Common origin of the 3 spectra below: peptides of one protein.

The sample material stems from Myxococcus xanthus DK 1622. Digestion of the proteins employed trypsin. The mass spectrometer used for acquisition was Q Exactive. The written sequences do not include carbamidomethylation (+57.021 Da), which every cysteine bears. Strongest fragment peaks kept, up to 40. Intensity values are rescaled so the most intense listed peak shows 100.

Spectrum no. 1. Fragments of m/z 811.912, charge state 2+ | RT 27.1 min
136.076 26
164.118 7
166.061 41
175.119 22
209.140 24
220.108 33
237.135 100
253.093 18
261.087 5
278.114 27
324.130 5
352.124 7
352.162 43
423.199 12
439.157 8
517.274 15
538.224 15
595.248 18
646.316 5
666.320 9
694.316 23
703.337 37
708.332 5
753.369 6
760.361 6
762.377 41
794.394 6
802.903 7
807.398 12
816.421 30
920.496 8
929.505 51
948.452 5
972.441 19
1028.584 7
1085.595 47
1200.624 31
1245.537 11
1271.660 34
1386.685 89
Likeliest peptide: VHDADGVLLGEAAAER
Assignment confidence: high
Fragment ions:
136.076 26 unknown
164.118 7 unknown
166.061 41 unknown
175.119 22 y1+
209.140 24 a2+
220.108 33 unknown
237.135 100 b2+
253.093 18 internal-HD
261.087 5 unknown
278.114 27 unknown
324.130 5 internal-HDA
352.124 7 unknown
352.162 43 b3+
423.199 12 b4+
439.157 8 internal-HDAD
517.274 15 y5+
538.224 15 b5+
595.248 18 b6+
646.316 5 y6+
666.320 9 a7+
694.316 23 b7+
703.337 37 y7+
708.332 5 unknown
753.369 6 y15-H2O++
760.361 6 unknown
762.377 41 y15++
794.394 6 unknown
802.903 7 prec-H2O++
807.398 12 b8+
816.421 30 y8+
920.496 8 unknown
929.505 51 y9+
948.452 5 unknown
972.441 19 unknown
1028.584 7 unknown
1085.595 47 y11+
1200.624 31 y12+
1245.537 11 unknown
1271.660 34 y13+
1386.685 89 y14+

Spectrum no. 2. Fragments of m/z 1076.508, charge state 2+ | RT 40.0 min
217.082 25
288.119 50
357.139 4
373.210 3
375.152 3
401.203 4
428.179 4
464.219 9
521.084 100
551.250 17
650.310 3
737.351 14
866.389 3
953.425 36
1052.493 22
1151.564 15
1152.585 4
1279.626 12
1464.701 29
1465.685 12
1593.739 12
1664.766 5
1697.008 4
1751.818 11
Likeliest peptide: SEALSAEGQQVVSESVSGMEK
Assignment confidence: high
Fragment ions:
217.082 25 b2+
288.119 50 b3+
357.139 4 unknown
373.210 3 a4+
375.152 3 unknown
401.203 4 b4+
428.179 4 unknown
464.219 9 y4+
521.084 100 unknown
551.250 17 y5+
650.310 3 unknown
737.351 14 y7+
866.389 3 y8+
953.425 36 y9+
1052.493 22 y10+
1151.564 15 y11+
1152.585 4 unknown
1279.626 12 y12+
1464.701 29 y14+
1465.685 12 unknown
1593.739 12 y15+
1664.766 5 y16+
1697.008 4 unknown
1751.818 11 y17+

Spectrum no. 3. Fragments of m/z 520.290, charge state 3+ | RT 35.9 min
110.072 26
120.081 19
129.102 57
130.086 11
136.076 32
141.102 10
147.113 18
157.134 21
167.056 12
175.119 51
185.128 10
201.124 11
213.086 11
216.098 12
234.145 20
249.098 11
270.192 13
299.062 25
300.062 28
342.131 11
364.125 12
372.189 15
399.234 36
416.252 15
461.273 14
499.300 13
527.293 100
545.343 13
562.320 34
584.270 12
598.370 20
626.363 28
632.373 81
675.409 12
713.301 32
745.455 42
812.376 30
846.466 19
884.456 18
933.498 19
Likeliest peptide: RIEQVSGNLTNLSK
Assignment confidence: high
Fragment ions:
110.072 26 unknown
120.081 19 unknown
129.102 57 y1-H2O+
130.086 11 y1-NH3+
136.076 32 unknown
141.102 10 unknown
147.113 18 y1+
157.134 21 unknown
167.056 12 unknown
175.119 51 unknown
185.128 10 unknown
201.124 11 unknown
213.086 11 unknown
216.098 12 unknown
234.145 20 y2+
249.098 11 unknown
270.192 13 b2+
299.062 25 unknown
300.062 28 unknown
342.131 11 unknown
364.125 12 unknown
372.189 15 internal-QVSG
399.234 36 b3+
416.252 15 unknown
461.273 14 y4+
499.300 13 a4+
527.293 100 b4+
545.343 13 unknown
562.320 34 y5+
584.270 12 unknown
598.370 20 a5+
626.363 28 b5+
632.373 81 unknown
675.409 12 y6+
713.301 32 unknown
745.455 42 unknown
812.376 30 unknown
846.466 19 y8+
884.456 18 b8+
933.498 19 y9+

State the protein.
Methyl accepting chemotaxis protein (mcp, Q1D8X3).

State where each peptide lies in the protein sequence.
VHDADGVLLGEAAAER (107-122), SEALSAEGQQVVSESVSGMEK (326-346), RIEQVSGNLTNLSK (514-527).

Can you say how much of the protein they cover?
Covered: 51 of 538 residues = 9%.